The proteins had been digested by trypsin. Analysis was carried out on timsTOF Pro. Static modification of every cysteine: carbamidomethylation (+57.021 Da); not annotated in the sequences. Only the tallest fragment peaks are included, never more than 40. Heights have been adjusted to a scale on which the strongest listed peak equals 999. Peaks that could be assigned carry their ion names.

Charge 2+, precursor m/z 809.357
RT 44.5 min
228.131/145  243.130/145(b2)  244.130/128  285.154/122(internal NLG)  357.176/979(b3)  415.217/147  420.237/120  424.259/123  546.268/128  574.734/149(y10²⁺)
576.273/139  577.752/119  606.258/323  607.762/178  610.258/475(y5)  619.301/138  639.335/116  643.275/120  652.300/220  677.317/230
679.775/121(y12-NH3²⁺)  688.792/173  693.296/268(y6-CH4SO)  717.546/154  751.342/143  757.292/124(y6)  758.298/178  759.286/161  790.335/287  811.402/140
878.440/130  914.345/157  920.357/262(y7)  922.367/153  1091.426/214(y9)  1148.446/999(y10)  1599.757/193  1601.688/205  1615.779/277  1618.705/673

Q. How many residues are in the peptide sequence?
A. The peptide is 14 residues long.

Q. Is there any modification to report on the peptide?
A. Yes. To be listed: oxidation on M9.

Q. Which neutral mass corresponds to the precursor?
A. 1616.699 Da, obtained as 2 × (m/z − 1.00728).

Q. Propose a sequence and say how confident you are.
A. LENLGGNYM[Oxidation]CSTSR (very high, 99%)

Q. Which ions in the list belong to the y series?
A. y5, y6, y7, y9 and y10.

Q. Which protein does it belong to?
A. Probable mitochondrial-processing peptidase subunit alpha (mas2, O94745), residues 119 to 132.

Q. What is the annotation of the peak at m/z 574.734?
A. The ion y10²⁺ accounts for m/z 574.734: the last 10 residues (GGNYMCSTSR), charge 2+.

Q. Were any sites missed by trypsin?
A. No missed sites.